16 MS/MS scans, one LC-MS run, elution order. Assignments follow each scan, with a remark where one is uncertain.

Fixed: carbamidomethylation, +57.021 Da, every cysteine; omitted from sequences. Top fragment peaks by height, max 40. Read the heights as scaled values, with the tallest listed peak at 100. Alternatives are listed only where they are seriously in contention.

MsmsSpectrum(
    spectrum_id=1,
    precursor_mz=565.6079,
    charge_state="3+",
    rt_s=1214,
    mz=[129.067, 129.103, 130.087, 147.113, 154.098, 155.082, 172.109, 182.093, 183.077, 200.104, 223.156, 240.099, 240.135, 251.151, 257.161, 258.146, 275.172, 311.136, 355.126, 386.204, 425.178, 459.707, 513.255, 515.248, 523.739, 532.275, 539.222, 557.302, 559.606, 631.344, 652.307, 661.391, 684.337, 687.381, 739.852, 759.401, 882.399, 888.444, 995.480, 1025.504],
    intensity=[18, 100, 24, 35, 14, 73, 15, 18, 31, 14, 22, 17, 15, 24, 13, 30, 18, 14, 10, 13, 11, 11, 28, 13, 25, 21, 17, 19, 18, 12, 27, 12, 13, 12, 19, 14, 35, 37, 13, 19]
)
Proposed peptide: QAQDNLHEQVQEQK
Assignment confidence: near certain, 99%
Precursor error: -0.1 ppm; Explained intensity: 73%; Organism: Sparus aurata
Peak identities:
- y1-H2O, 129.103
- y7, 888.444
- y1, 147.113
- b2-NH3, 183.077
- y2-NH3, 258.146
- y8^2+, 513.255
- b6-H2O, 652.307
- b9-H2O^2+, 523.739
- y1-NH3, 130.087
- internal LH, 251.151
- internal LH-CO, 223.156
- y4, 532.275
- y12-NH3^2+, 739.852
- y8, 1025.504
- y2, 275.172
- p-H2O^3+, 559.606
- b2-H2O, 182.093
- b5-H2O, 539.222
- a2, 172.109
- b3-NH3, 311.136
- b2, 200.104
- y6, 759.401
- y4-NH3, 515.248
- y3-H2O, 386.204
- y11^2+, 684.337
- y2-H2O, 257.161
- y5, 631.344
- b4-H2O, 425.178
- b8-H2O^2+, 459.707

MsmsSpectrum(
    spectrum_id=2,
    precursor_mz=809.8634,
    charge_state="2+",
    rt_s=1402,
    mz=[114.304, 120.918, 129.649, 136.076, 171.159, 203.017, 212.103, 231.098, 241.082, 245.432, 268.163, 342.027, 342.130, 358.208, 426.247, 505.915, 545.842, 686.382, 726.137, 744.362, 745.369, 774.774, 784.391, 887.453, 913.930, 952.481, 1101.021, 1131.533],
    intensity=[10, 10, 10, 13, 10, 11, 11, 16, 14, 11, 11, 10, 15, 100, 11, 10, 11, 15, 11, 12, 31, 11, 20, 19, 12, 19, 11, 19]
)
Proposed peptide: EETGADESNTNLPNK
Assignment confidence: very likely, 90%
Precursor error: +0.3 ppm; Explained intensity: 45%; Organism: Sparus aurata
Peak identities:
- y3, 358.208
- y8, 887.453
- y10, 1131.533
- a2, 231.098
- y6, 686.382
- b3-H2O, 342.130
- b2-H2O, 241.082
- internal PN, 212.103

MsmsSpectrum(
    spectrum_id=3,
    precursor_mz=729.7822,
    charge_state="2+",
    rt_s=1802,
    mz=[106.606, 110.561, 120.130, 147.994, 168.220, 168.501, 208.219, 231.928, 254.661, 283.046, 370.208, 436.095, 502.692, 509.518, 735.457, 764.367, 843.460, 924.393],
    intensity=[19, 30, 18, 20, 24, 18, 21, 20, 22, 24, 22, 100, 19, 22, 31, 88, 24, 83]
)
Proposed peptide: CDCVCPNGYTGR
Assignment confidence: very likely, 90%
Precursor error: +0.9 ppm; Explained intensity: 45%; Organism: Sparus aurata
Peak identities:
- b3, 436.095
- y7, 764.367
- y8, 924.393

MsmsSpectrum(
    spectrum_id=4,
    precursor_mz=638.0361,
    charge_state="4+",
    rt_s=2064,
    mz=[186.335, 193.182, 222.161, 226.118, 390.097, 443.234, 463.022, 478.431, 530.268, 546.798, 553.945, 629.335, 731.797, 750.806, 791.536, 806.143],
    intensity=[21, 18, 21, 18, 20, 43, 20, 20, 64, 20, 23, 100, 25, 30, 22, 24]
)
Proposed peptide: FCGNENSADGHHPGTEPIVSPGNR
Assignment confidence: toss-up, 60%
Not ruled out: other, toss-up, 40%
Peak identities:
- y6, 629.335
- y5, 530.268
- y4, 443.234

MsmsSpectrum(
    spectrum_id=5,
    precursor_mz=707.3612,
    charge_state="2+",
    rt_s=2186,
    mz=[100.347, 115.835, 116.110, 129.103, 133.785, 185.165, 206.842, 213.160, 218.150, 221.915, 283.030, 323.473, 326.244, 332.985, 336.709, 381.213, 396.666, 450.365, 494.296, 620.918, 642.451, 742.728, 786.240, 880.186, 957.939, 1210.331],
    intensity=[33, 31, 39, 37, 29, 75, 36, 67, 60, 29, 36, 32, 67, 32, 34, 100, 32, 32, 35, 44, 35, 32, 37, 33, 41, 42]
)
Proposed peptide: VLGESMAGISHNAK
Assignment confidence: toss-up, 60%
Not ruled out: other, toss-up, 40%
Peak identities:
- b4-H2O, 381.213
- a2, 185.165
- b2, 213.160
- y2, 218.150
- y1-H2O, 129.103

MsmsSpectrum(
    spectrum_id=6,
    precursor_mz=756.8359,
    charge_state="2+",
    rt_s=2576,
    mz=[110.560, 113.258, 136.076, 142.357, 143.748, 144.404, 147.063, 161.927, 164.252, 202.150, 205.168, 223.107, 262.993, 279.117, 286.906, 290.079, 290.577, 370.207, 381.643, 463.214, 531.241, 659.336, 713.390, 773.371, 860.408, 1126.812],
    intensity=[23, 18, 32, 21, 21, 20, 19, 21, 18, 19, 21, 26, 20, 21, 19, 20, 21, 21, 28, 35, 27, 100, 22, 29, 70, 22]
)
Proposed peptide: YSCEISNPVSNDK
Assignment confidence: very likely, 90%
Precursor error: +0.7 ppm; Explained intensity: 44%
Peak identities:
- y6, 659.336
- y8, 860.408
- y4, 463.214
- immonium Y, 136.076
- y7, 773.371
- a2, 223.107
- internal CE, 290.079

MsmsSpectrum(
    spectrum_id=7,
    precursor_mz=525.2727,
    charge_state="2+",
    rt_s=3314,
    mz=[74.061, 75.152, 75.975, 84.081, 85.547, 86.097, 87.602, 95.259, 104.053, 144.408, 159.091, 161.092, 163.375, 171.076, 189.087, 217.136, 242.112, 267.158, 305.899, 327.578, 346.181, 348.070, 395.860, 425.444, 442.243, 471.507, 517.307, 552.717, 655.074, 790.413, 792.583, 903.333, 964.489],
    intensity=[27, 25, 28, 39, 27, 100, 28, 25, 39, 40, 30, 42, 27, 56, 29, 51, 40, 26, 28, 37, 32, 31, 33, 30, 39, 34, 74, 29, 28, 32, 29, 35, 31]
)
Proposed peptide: TSASWSALAR
Assignment confidence: very likely, 90%
Precursor error: +0.7 ppm; Explained intensity: 36%; Organism: Sparus aurata
Peak identities:
- immonium L/I, 86.097
- y5, 517.307
- b2-H2O, 171.076
- a2, 161.092
- b3-H2O, 242.112
- y7, 790.413
- immonium W, 159.091
- b2, 189.087
- a1, 74.061

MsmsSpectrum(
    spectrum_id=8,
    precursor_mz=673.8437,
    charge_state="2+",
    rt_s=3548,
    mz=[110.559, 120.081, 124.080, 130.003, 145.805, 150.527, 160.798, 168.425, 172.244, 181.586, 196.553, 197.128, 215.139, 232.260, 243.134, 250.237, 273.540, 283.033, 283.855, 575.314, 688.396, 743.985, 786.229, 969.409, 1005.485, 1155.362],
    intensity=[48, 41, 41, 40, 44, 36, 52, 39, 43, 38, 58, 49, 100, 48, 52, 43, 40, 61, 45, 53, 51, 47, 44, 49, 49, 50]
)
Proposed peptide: ELVDDSINNVTK
Assignment confidence: very likely, 90%
Precursor error: +0.2 ppm; Explained intensity: 24%; Organism: Sparus aurata
Peak identities:
- a2, 215.139
- y5, 575.314
- b2, 243.134
- y6, 688.396
- y9, 1005.485

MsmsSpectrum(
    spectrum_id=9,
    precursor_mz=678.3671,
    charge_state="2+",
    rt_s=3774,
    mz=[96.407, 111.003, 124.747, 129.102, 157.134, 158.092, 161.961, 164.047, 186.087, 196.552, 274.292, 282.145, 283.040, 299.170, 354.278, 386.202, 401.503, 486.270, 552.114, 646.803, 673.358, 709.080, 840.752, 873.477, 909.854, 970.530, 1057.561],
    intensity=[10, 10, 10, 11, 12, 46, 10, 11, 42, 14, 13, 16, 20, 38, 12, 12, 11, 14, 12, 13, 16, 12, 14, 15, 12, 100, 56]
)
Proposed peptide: NALSPSLQEQLR
Assignment confidence: very likely, 90%
Precursor error: -0.6 ppm; Explained intensity: 61%; Organism: Sparus aurata
Peak identities:
- y8, 970.530
- y9, 1057.561
- a2, 158.092
- b2, 186.087
- b3, 299.170
- y5, 673.358
- b3-NH3, 282.145
- y7, 873.477
- b4, 386.202

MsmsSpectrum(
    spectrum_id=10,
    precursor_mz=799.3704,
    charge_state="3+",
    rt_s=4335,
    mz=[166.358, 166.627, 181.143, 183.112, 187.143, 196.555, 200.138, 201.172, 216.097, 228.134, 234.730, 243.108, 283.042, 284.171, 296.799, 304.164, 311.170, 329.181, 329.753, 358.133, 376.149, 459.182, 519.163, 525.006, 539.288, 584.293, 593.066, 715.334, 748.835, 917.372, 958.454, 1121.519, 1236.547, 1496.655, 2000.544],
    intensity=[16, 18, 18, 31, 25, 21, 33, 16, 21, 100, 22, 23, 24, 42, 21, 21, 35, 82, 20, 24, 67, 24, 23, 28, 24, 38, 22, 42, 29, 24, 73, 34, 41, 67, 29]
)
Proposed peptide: INTLNQDTPYDYGSVMHYHK
Assignment confidence: very likely, 90%
Precursor error: -0.4 ppm; Explained intensity: 66%; Organism: Sparus aurata
Peak identities:
- b2, 228.134
- b3, 329.181
- y8, 958.454
- y12, 1496.655
- internal PYD, 376.149
- y5, 715.334
- y2, 284.171
- y10, 1236.547
- y4, 584.293
- b3-H2O, 311.170
- y9, 1121.519
- a2, 200.138
- y12^2+, 748.835
- internal NQDT, 459.182
- internal NQD, 358.133
- internal NQ, 243.108
- internal NT, 216.097

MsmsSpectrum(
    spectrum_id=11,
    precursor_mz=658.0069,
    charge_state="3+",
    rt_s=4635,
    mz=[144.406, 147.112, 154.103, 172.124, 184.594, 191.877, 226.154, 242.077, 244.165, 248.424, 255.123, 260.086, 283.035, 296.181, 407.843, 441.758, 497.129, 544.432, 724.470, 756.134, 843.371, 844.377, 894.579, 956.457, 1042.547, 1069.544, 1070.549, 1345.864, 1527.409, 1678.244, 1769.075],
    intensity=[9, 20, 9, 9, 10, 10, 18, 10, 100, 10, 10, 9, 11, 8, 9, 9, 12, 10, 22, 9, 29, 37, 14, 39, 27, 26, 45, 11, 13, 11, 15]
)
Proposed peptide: GSDECSIESIAVAAKPIPK
Assignment confidence: very likely, 90%
Precursor error: +0.3 ppm; Explained intensity: 33%; Organism: Sparus aurata
Peak identities:
- y2, 244.165
- y7, 724.470
- y1, 147.112
- y2-H2O, 226.154
- y9, 894.579
- b3-H2O, 242.077
- b3, 260.086

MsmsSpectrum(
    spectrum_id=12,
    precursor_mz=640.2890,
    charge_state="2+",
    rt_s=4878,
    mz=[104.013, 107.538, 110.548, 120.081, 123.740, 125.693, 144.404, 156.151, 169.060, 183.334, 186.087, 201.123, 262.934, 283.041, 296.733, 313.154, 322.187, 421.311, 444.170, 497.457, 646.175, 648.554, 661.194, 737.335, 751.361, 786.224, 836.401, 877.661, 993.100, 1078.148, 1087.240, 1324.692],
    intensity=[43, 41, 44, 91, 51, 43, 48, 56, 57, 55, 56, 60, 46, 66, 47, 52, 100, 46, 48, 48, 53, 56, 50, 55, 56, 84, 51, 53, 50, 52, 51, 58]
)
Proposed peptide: ANEEVWNDFR
Assignment confidence: very likely, 90%
Precursor error: +0.4 ppm; Explained intensity: 26%; Organism: Sparus aurata
Peak identities:
- y2, 322.187
- immonium F, 120.081
- b2-NH3, 169.060
- b2, 186.087
- y5, 737.335
- y6, 836.401
- b4, 444.170

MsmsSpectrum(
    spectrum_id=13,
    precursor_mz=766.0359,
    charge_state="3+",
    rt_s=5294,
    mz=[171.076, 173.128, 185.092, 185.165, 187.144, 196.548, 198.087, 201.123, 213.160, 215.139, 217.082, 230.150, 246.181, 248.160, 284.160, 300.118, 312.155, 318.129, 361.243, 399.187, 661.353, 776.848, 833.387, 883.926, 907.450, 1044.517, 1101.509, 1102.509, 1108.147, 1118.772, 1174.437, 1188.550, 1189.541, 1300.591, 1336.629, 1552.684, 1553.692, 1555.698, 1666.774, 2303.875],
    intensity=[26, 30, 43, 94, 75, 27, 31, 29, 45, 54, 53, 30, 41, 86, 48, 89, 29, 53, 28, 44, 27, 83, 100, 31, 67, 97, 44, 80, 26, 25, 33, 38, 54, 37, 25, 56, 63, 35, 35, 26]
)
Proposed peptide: LTDTTVIGCSGFHGDCLTLTK
Assignment confidence: very likely, 90%
Precursor error: -0.7 ppm; Explained intensity: 47%; Organism: Sparus aurata
Peak identities:
- y15^2+, 833.387
- y9, 1044.517
- internal TDT-H2O, 300.118
- y2, 248.160
- y14^2+, 776.848
- a2, 187.144
- y8, 907.450
- y14 13C, 1553.692
- y14, 1552.684
- b2, 215.139
- internal TDT, 318.129
- y2-H2O, 230.150
- b3-H2O, 312.155
- y3, 361.243

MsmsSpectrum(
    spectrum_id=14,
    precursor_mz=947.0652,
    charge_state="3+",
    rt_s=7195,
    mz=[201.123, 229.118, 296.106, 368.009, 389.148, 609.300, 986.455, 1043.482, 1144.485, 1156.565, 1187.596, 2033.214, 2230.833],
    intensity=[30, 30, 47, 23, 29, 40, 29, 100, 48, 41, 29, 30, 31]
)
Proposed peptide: VECYDYDNDGSHDLIGTFETTMTR
Assignment confidence: very likely, 90%
Precursor error: -0.4 ppm; Explained intensity: 68%; Organism: Sparus aurata
Peak identities:
- y9, 1043.482
- y20^2+, 1144.485
- y10, 1156.565
- y5, 609.300
- a2, 201.123
- b2, 229.118
- b3, 389.148
- y8, 986.455

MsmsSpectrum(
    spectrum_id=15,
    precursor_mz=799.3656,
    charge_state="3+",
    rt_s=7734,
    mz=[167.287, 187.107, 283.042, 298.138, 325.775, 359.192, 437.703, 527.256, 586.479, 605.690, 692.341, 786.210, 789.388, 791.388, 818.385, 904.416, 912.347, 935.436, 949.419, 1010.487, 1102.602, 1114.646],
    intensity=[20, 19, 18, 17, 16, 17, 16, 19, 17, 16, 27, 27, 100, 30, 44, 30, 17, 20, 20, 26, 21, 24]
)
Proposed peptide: EFHISGFMTDVDLDPGCTLNK
Assignment confidence: very likely, 90%
Precursor error: -3.1 ppm; Explained intensity: 46%; Organism: Sparus aurata
Peak identities:
- y7, 789.388
- b7, 818.385
- y8, 904.416
- y6, 692.341
- y17^2+, 935.436
- b8, 949.419
- b4, 527.256

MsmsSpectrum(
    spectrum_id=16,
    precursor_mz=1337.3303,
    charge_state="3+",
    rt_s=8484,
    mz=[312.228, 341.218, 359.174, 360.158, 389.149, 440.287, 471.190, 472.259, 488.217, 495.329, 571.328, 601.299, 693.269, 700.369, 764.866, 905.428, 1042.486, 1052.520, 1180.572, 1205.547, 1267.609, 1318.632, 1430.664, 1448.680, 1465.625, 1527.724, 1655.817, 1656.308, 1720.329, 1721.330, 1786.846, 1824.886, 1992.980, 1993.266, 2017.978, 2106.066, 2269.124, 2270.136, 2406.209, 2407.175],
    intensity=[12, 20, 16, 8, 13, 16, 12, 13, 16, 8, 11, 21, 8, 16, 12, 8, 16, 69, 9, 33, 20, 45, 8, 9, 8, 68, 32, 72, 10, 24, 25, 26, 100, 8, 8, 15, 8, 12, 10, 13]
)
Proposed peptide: VLVQMEPSESYEVIHYIPAPSLPYSQPGSCYTLVR
Assignment confidence: very likely, 90%
Precursor error: +1.2 ppm; Explained intensity: 71%; Organism: Sparus aurata
Peak identities:
- y18, 1992.980
- y29^2+ 13C, 1656.308
- y9, 1052.520
- y13, 1527.724
- y29^2+, 1655.817
- y16, 1824.886
- internal LVQ, 341.218
- y11, 1267.609
- b4, 440.287
- internal VQM, 359.174
- b6, 700.369
- internal VQME, 488.217
- y19, 2106.066
- internal LVQM, 472.259
- internal QME, 389.149
- y20 13C, 2270.136
- b3, 312.228
- b5, 571.328
- y30^2+, 1720.329
- y21, 2406.209
- y10, 1180.572
- internal PSESYE, 693.269
- y20, 2269.124
- y12, 1430.664
- b17, 2017.978

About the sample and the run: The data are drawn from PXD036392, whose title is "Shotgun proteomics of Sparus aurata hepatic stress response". Sample from Sparus aurata. Recorded for this sample: material: liver; trial: net handling; time: 45 days. Protease used: trypsin. Run on Q Exactive.